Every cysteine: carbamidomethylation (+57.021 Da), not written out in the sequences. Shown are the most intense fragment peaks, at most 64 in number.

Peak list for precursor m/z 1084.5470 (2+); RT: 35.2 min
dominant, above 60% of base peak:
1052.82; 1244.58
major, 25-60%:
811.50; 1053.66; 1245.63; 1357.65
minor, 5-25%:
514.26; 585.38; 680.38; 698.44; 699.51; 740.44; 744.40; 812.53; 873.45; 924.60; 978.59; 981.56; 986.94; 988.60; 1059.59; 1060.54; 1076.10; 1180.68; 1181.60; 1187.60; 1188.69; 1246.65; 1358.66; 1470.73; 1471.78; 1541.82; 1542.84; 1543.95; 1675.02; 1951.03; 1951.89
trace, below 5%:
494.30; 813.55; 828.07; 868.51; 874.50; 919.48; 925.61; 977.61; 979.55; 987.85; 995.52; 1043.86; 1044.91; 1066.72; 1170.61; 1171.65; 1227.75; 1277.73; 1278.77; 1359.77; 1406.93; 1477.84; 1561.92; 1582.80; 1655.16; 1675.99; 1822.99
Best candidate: AIEEAIALIGQADEHLM[Oxidation]EAK, probability 99%
Molecular formula: C93H154N24O33S
Theoretical neutral mass: 2167.0831 Da
Error: -1.7 ppm
Share of listed intensity explained: 67%
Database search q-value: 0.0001
Precursor neutral mass: 2167.079 Da
Residues whose order the peaks leave open: A1-A5, M17-E18, A19-K20
Fragment assignments: 494.30 y4 | 514.26 b5 | 585.38 y10-H2O++ | 680.38 b7-H2O | 698.44 b7 | 699.51 b7 isotope | 744.40 y6 | 811.50 b8 | 812.53 b8 isotope | 828.07 y15++ | 873.45 y7 | 874.50 y7 isotope | 924.60 b9 | 925.61 b9 isotope | 981.56 b10 | 988.60 y8 | 1059.59 y9 | 1060.54 y9 isotope | 1170.61 y10-NH3 | 1180.68 b12 | 1181.60 b12 isotope | 1187.60 y10 | 1188.69 y10 isotope | 1244.58 y11 | 1245.63 y11 isotope | 1277.73 b13-H2O | 1357.65 y12 | 1358.66 y12 isotope | 1470.73 y13 | 1471.78 y13 isotope | 1541.82 y14 | 1542.84 y14 isotope | 1561.92 b15 | 1675.02 b16 | 1675.99 b16 isotope | 1951.03 b18 | 1951.89 b18 isotope

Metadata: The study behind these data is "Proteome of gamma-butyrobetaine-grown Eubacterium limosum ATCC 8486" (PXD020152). Sample source (organism): Eubacterium limosum. Proteome of Eubacterium limosum grown on gamma-butyrobetaine to identify enzymes for its demethylation. Four biological replicate cultures were analyzed; comparison to lactate-grown cells comes from earlier datasets. Protein digestion was performed with trypsin. The mass spectrometer was Orbitrap Fusion. Expect fragment mass errors of up to 0.5 m/z.